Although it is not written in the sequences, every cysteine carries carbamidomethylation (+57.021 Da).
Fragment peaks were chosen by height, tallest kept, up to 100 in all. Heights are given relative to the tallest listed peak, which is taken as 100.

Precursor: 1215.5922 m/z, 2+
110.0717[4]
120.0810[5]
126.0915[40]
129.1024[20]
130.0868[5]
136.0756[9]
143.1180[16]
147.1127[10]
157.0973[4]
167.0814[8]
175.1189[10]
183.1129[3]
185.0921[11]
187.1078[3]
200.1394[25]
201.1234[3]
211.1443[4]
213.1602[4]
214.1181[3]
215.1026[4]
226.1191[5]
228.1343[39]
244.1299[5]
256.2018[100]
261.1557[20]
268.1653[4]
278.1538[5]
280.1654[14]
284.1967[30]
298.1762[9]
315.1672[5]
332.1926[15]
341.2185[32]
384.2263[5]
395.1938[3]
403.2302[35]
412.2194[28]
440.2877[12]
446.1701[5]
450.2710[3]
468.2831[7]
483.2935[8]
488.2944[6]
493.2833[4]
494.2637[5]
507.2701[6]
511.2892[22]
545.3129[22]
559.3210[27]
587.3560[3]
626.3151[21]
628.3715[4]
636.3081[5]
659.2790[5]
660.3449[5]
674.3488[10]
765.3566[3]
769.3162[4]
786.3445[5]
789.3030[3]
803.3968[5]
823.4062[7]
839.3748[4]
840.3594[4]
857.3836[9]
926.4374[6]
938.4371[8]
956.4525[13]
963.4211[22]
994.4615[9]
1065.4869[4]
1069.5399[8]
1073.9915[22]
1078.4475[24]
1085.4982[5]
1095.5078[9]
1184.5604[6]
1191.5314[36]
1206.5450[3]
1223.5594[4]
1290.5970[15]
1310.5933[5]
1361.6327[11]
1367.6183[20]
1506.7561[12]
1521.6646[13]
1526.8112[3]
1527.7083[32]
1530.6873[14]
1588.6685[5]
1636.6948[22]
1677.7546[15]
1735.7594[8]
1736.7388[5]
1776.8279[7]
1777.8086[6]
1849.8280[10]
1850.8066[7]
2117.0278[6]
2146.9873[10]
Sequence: K[Acetyl]IPSLNVDCAVLDCEDGVAANK 50%; alternatively [Acetyl]-KIPSLNVDCAVLDCEDGVAANK 40%
Same sequence; the site is what is uncertain.
Protein: Citramalyl-CoA lyase, mitochondrial (CLYBL, Q8N0X4)
Taxon: Homo sapiens
Precursor neutral mass: 2429.170 Da
Explained peaks for the first candidate: 256.2018 a2+, 126.0915 imm. K(ac)-NH3, 228.1343 int. LN, 1191.5314 y11+, 403.2302 y4+, 284.1967 b2+, 412.2194 int. PSLN, 559.3210 y6+, 200.1394 int. LN-CO, 1078.4475 y10+, 963.4211 y9+, 1636.6948 y15+, 511.2892 int. PSLNV, 1073.9915 y20++, 626.3151 int. PSLNVD, 129.1024 y1-H2O+, 261.1557 y2+, 143.1180 a1+, 1290.5970 y12+, 332.1926 y3+, 280.1654 int. IPS-H2O, 1521.6646 y14+, 440.2877 a4+, 185.0921 int. PS, 1361.6327 y13+, 1849.8280 y17+, 147.1127 y1+, 2146.9873 y20+, 674.3488 y7+, 298.1762 int. IPS, 1735.7594 y16+, 167.0814 int. PS-H2O, 1069.5399 b9+, 468.2831 b4+, 244.1299 y2-NH3+, 130.0868 y1-NH3+, 803.3968 y8+, 446.1701 int. VDCA, 1085.4982 b20++, 315.1672 y3-NH3+, 213.1602 int. VL, 215.1026 int. VD, 1065.4869 y20-NH3++, 211.1443 int. IP, 157.0973 int. GV, 214.1181 int. NV, 187.1078 int. VD-CO, 450.2710 b4-H2O+, 201.1234 int. SL, 183.1129 int. SL-H2O

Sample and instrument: In terms of species, the sample is from Homo sapiens. Sample conditions: material: liver tissue; method: LC-MS/MS, Q Exactive HF. The protease used was trypsin. Which fragmentation method? HCD.